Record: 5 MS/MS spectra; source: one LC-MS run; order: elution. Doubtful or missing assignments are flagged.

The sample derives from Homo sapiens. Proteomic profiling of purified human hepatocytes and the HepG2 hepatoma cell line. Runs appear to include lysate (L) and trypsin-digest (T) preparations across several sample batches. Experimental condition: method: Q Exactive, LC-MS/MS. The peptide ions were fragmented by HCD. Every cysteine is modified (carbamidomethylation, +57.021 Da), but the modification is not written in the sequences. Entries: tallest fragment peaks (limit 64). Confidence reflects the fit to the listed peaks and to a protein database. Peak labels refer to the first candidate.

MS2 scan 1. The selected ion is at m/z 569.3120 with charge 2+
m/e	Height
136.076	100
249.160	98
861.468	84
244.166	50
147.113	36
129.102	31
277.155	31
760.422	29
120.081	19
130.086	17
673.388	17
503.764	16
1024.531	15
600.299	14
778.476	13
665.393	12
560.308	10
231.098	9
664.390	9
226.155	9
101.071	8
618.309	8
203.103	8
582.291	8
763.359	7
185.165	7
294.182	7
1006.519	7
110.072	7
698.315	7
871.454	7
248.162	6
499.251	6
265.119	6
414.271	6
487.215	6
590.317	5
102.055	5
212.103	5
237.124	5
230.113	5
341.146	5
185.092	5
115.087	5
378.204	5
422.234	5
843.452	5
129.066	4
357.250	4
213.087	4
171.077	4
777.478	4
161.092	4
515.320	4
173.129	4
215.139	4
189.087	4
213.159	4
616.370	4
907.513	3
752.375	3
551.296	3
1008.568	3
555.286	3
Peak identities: 129.102 (y1-H2O), 130.086 (y1-NH3), 136.076 (immonium Y), 147.113 (y1), 161.092 (TS-CO internal), 171.077 (TS-H2O internal), 185.092 (TT-H2O internal), 189.087 (TS internal), 203.103 (TT internal), 226.155 (y2-H2O), 237.124 (YT-CO internal), 244.166 (y2), 249.160 (a2), 265.119 (YT internal), 277.155 (b2), 357.250 (y3), 378.204 (b3), 414.271 (y4), 422.234 (y9-H2O++), 503.764 (y10-H2O++), 515.320 (y5), 560.308 (parent-H2O++), 616.370 (y6), 673.388 (y7), 760.422 (y8), 763.359 (b8-H2O), 843.452 (y9-H2O), 861.468 (y9), 1006.519 (y10-H2O), 1024.531 (y10)
Potential peptides:
#1 IYTSGTTGLPK: 70%
#2 LYTSGTTGLPK: 25%

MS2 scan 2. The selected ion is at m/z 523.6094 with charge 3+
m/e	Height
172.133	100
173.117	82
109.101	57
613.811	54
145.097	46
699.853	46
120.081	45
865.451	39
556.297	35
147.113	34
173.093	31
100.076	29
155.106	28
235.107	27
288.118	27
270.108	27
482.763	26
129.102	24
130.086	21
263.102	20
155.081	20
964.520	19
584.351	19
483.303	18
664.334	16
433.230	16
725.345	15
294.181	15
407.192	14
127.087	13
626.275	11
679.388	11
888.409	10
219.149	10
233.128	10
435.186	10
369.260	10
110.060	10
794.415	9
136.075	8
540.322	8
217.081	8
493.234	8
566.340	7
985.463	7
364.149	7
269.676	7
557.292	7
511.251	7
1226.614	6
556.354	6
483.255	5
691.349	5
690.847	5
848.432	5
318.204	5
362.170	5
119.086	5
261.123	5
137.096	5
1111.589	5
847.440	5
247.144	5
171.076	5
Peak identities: 120.081 (immonium F), 129.102 (y1-H2O), 130.086 (y1-NH3), 147.113 (y1), 270.108 (ATD-H2O internal), 288.118 (ATD internal), 294.181 (y2), 362.170 (DFV internal), 364.149 (TDF internal), 433.230 (y8++), 435.186 (ATDF internal), 482.763 (y9++), 556.297 (y10++), 613.811 (y11++), 664.334 (y12++), 679.388 (y6), 690.847 (y13-H2O++), 691.349 (y13-H2O++ M+1), 699.853 (y13++), 794.415 (y7), 847.440 (y8-H2O), 848.432 (y8-NH3), 865.451 (y8), 964.520 (y9), 1111.589 (y10), 1226.614 (y11)
Potential peptides:
#1 (ac)-KATDFVADRAGTFK: 98%

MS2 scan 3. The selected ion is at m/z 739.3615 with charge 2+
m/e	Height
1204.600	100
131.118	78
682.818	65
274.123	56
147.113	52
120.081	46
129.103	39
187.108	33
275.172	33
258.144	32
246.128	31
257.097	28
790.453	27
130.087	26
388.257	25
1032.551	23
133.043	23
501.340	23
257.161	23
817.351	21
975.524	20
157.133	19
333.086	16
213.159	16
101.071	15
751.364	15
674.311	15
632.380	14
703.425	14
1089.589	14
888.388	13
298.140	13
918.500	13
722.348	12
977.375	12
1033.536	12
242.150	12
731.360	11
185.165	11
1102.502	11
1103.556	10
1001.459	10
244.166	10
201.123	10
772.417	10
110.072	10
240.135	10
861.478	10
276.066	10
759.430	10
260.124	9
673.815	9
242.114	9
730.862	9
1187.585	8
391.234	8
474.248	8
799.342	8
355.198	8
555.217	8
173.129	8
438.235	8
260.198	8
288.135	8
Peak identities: 101.071 (immonium Q), 129.103 (y1-H2O), 130.087 (y1-NH3), 133.043 (immonium C(cam)), 147.113 (y1), 242.150 (IQ internal), 246.128 (a2), 257.161 (y2-H2O), 258.144 (y2-NH3), 274.123 (b2), 275.172 (y2), 276.066 (CN(deam) internal), 333.086 (CN(deam)G internal), 388.257 (y3), 501.340 (y4), 632.380 (y5), 673.815 (y14-H2O++), 674.311 (y14-NH3++), 682.818 (y14++), 703.425 (y6), 790.453 (y7), 861.478 (y8), 918.500 (y9), 975.524 (y10), 977.375 (b11), 1032.551 (y11), 1089.589 (y12), 1187.585 (y13-NH3), 1204.600 (y13)
Potential peptides:
#1 ICN(deam)GGGGASAMLIQK: 99%

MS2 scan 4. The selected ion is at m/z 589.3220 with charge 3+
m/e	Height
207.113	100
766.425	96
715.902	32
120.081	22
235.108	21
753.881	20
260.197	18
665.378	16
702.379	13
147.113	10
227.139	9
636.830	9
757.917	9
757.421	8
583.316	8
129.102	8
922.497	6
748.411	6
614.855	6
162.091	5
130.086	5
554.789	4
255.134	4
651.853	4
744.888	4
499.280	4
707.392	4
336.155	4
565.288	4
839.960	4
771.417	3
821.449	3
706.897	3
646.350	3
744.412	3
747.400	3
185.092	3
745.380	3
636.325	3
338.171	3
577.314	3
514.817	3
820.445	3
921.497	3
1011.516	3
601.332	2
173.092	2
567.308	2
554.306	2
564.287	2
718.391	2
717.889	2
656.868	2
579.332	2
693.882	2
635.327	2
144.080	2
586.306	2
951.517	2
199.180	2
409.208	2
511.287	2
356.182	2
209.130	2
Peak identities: 120.081 (immonium F), 129.102 (y1-H2O), 130.086 (y1-NH3), 147.113 (y1), 173.092 (TA internal), 207.113 (a2), 235.108 (b2), 260.197 (y2), 336.155 (b3), 511.287 (y13+++), 514.817 (y8++), 579.332 (y9++), 583.316 (parent-H2O+++), 614.855 (y10++), 656.868 (y11-NH3++), 665.378 (y11++), 706.897 (y12-H2O++), 707.392 (y12-NH3++), 715.902 (y12++), 753.881 (b13++), 757.421 (y13-H2O++), 757.917 (y13-NH3++), 766.425 (y13++), 839.960 (y14++)
Potential peptides:
#1 SFTTTAEREIVRDIK: 99%

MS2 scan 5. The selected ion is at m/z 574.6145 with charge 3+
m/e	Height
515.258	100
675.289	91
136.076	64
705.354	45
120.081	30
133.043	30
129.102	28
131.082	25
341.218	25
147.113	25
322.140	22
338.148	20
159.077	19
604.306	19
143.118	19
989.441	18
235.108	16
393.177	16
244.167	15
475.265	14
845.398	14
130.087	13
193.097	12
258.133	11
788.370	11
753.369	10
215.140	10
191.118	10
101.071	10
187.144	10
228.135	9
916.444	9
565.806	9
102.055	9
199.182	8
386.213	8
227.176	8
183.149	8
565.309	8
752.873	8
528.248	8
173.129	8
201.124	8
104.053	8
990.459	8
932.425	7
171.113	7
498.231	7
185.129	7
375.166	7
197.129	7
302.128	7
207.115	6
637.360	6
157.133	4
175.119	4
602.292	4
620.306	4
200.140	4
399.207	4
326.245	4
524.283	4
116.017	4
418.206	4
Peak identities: 102.055 (immonium E), 131.082 (a2), 133.043 (immonium C(cam)), 136.076 (immonium Y), 143.118 (LG-CO internal), 157.133 (AL-CO internal), 159.077 (b2), 171.113 (LG internal), 185.129 (AL internal), 207.115 (AY-CO internal), 228.135 (LGG internal), 235.108 (AY internal), 258.133 (y4++), 322.140 (b3), 338.148 (y5++), 341.218 (LGGL internal), 375.166 (b4-H2O), 393.177 (b4), 418.206 (y3), 498.231 (y4-NH3), 515.258 (y4), 602.292 (b7-H2O), 620.306 (b7), 675.289 (y5), 788.370 (y6), 845.398 (y7), 932.425 (y8), 989.441 (y9)
Potential peptides:
#1 SAYALGGLGSGICPNRE: 99%